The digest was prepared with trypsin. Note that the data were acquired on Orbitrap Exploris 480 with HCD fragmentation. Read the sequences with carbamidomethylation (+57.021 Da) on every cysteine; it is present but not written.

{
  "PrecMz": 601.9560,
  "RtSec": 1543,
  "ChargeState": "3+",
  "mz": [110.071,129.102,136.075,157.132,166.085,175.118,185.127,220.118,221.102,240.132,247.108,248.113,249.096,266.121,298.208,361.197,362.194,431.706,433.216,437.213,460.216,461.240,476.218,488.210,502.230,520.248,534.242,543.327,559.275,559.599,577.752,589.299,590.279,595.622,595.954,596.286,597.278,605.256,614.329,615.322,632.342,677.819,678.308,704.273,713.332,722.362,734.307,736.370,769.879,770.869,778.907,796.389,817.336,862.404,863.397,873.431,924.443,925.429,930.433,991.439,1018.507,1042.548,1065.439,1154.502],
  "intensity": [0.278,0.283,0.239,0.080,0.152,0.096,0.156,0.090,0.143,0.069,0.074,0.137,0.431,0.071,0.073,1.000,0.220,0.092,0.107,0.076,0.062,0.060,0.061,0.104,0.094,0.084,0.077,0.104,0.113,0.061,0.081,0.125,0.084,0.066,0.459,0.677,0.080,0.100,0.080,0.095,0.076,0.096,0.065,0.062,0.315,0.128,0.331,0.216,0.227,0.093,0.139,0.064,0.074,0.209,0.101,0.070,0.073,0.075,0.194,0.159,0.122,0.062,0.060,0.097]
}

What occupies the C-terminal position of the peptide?
Arginine, symbol R.

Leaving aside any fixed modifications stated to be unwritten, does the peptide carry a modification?
No, none to report.

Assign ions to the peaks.
- 110.071: imm H
- 136.075: imm Y
- 157.132: int LA-CO
- 175.118: y1
- 185.127: int LA
- 248.113: b2-H2O
- 249.096: b2-NH3
- 266.121: b2
- 361.197: y2
- 431.706: y6²⁺
- 433.216: b4-NH3
- 476.218: y3
- 520.248: b5-NH3
- 559.275: y13³⁺
- 577.752: y8²⁺
- 595.954: p-H2O³⁺
- 596.286: p-NH3³⁺
- 605.256: y4
- 632.342: b6-H2O
- 677.819: y10²⁺
- 713.332: y11²⁺
- 734.307: y5
- 769.879: y12²⁺
- 796.389: b7-NH3
- 862.404: y6
- 924.443: b8-H2O
- 925.429: b8-NH3
- 991.439: y7
- 1154.502: y8

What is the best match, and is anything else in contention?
{"QHLASIYEKEEDWR": "99%"}